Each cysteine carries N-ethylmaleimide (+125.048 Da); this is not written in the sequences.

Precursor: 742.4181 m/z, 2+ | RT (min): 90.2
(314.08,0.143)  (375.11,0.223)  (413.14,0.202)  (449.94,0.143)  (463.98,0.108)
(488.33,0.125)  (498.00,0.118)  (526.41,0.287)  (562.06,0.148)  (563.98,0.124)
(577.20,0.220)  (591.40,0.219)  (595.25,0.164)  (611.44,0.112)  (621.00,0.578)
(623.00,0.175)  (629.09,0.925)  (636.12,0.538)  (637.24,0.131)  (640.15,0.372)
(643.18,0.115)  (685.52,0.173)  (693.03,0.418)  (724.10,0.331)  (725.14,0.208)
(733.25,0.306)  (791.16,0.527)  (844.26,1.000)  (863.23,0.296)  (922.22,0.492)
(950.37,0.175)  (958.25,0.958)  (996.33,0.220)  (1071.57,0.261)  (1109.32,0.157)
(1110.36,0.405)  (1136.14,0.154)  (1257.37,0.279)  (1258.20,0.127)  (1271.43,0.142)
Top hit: VIAEINPQMLSLR
Estimated probability: 0.99
Elemental formula: C65H114N18O19S
Monoisotopic mass: 1482.8228 Da
Error: -0.8 ppm
Matched intensity: 44%
Cleavages seen: 7 of 12
Neutral mass: 1482.822 Da
Ions assigned: [(375.11, "y3 +SLR"), (488.33, "y4 +L"), (844.26, "y7 +PQM"), (958.25, "y8 +N"), (1071.57, "y9 +I"), (1271.43, "y11 +AE"), (636.12, "y11++"), (693.03, "y12++ +I"), (413.14, "b4"), (526.41, "b5 +I"), (640.15, "b6 +N"), (996.33, "b9 +PQM"), (1109.32, "b10 +L"), (733.25, "prec-H2O++")]

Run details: Enzyme used for proteolysis: trypsin. Mass spectrometer: Orbitrap Fusion Lumos. Fragmentation method: CID. MS2 resolution: low (0.5 m/z tolerance).